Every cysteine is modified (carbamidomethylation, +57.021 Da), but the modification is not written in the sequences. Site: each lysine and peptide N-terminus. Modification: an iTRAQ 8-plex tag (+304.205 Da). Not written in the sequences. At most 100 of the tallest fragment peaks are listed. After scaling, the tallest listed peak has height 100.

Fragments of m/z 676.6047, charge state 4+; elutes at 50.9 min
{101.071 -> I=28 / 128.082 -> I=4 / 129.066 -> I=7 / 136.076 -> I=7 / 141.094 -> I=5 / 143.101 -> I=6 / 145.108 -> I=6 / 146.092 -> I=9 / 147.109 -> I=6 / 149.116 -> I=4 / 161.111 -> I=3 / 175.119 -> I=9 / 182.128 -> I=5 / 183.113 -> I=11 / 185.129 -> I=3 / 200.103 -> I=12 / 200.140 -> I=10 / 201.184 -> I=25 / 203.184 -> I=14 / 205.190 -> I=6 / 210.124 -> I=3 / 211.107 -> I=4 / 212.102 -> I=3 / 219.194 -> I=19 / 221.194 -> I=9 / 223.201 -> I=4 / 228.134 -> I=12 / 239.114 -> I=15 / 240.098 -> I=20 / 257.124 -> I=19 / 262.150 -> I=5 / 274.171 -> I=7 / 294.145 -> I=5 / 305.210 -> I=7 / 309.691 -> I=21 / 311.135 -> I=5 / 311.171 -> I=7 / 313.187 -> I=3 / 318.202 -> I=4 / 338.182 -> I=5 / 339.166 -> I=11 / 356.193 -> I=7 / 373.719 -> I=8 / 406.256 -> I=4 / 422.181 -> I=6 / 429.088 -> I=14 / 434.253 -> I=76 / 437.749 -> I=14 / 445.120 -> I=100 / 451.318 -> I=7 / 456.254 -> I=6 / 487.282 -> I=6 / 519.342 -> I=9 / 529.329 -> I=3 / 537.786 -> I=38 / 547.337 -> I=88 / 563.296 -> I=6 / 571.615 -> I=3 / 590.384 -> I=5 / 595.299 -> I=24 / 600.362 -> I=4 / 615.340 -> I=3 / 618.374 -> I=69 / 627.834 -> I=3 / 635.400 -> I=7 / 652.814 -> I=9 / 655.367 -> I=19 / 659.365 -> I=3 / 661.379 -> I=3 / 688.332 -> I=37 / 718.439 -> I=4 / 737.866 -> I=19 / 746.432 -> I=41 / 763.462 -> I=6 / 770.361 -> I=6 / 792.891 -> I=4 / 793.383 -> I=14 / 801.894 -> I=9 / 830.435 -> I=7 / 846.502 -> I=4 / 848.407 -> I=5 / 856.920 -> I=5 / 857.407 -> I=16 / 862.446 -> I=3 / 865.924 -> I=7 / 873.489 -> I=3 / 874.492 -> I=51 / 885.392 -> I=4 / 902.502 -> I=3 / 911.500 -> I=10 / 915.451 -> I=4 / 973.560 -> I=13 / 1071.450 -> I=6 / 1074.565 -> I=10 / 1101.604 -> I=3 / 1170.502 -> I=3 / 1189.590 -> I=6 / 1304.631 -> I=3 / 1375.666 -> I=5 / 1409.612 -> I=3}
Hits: {"ELAQQVQQVADDYGKCSR": 0.99}
Modifications: only the fixed ones
Chemical formula: C100[13C]14H187N33[15N]2O38S
Monoisotopic mass: 2702.3907 Da
Precursor mass error: -0.4 ppm
Bond coverage: 16 of 17
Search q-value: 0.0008
From protein: RNA helicase (Ddx17, A6HSS3)
Position in protein: 176-193
Order taken from the database: G14-K15
Peaks accounted for:
b2+: 547.337
b1+: 434.253
b3+: 618.374
b5+: 874.492
b4+: 746.432
y6++: 537.786
y9++: 688.332
Q immonium: 101.071
y7++: 595.299
y10++: 737.866
int QQ: 257.124
y12-NH3++: 857.407
y11-NH3++: 793.383
b6+: 973.560
int AQ: 200.103
int QV: 228.134
int QV-CO: 200.140
y6+: 1074.565
y5+: 911.500
y1+: 175.119
y8++: 652.814
a2+: 519.342
y11++: 801.894
int QQV: 356.193
intact tag: 305.210
Y immonium: 136.076
y12++: 865.924
y3+: 422.181
y7+: 1189.590
y5++: 456.254
a3+: 590.384
y12-H2O++: 856.920
y9+: 1375.666
y2+: 262.150
a1+: 406.256
a4+: 718.439
y11-H2O++: 792.891
a5+: 846.502
y13++: 915.451
b3-H2O+: 600.362
int LAQ: 313.187
b2-H2O+: 529.329
int LA: 185.129

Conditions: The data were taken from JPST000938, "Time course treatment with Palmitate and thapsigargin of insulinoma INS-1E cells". The sample was taken from Rattus rattus. Sample details: material: INS-1E insulinoma cells; strain: INS-1E. Digest: trypsin. Fragmentation: HCD; instrument: LTQ Orbitrap Velos.